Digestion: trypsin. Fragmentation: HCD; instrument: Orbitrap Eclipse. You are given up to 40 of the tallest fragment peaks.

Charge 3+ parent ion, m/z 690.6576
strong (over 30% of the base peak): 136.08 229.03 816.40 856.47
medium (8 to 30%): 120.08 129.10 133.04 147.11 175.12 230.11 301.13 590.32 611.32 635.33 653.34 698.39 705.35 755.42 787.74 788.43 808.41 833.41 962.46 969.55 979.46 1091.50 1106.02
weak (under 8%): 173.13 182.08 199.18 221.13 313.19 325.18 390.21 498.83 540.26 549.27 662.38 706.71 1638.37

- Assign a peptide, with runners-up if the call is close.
  HSFPALYYEEGADSLSQR
Probability: 0.99

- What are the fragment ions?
  175.12  y1
390.21  y3
590.32  y5
705.35  y6
833.41  y8
962.46  y9
1091.50  y10
540.26  b5
653.34  b6
816.40  b7
979.46  b8
635.33  b6-H2O
120.08  imm F
136.08  imm Y

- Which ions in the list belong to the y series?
  y1, y3, y5, y6, y8, y9 and y10.

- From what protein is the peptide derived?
  Protein phosphatase 1 regulatory subunit 29 (ELFN2, Q5R3F8), residues 710 to 727.

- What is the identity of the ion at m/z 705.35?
  It is y6 at m/z 705.35: the last 6 residues (DSLSQR), charge 1+.

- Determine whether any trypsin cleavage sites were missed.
  It has none.